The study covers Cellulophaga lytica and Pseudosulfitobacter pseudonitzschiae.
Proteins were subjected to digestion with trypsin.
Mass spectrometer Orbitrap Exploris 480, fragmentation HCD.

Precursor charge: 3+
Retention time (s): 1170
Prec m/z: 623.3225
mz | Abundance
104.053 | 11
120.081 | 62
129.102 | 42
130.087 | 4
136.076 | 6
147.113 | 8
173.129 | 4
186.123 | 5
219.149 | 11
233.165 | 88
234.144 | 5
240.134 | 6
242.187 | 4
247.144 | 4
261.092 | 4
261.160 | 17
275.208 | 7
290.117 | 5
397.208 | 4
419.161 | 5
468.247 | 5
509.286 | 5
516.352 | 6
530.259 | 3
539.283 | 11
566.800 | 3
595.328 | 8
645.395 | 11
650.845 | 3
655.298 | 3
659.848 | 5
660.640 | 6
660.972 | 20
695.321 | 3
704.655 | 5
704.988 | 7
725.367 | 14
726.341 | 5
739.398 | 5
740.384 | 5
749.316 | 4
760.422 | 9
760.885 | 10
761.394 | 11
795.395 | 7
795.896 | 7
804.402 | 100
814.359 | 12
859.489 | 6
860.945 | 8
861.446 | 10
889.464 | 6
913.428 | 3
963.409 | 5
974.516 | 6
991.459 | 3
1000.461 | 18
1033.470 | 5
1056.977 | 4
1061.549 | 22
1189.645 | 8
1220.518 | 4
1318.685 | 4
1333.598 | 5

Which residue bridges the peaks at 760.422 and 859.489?
Gap of 99.067 observed, consistent with residue mass 99.068 for valine (V).

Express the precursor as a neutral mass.
First m/z − 1.00728, then × 3: 1866.946 Da.

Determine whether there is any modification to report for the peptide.
No, none to report.

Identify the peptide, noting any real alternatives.
FISAMEKSDVDEGALKK (prob. 99%)

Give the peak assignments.
104.053 -> imm M, 120.081 -> imm F, 129.102 -> y_1-H2O, 130.087 -> y_1-NH3, 147.113 -> y_1, 233.165 -> a_2, 242.187 -> int. LK, 261.092 -> int. ME, 261.160 -> b_2, 275.208 -> y_2, 290.117 -> int. SAM, 419.161 -> int. SAME, 516.352 -> y_5, 595.328 -> y_11++, 645.395 -> y_6, 650.845 -> y_12-H2O++, 659.848 -> y_12++, 725.367 -> y_13++, 760.422 -> y_7, 760.885 -> y_14++, 795.395 -> y_15-H2O++, 795.896 -> y_15-NH3++, 804.402 -> y_15++, 859.489 -> y_8, 860.945 -> y_16++, 861.446 -> y_16++ isotope, 974.516 -> y_9, 991.459 -> b_9-H2O, 1061.549 -> y_10, 1189.645 -> y_11, 1318.685 -> y_12
Probably co-isolated: SGKEQPQTTHADRYHENMPYSIAAYSK [z=5] - 234.144 -> y_2, 397.208 -> y_3, 468.247 -> y_4, 530.259 -> b_5, 539.283 -> y_5, 739.398 -> y_7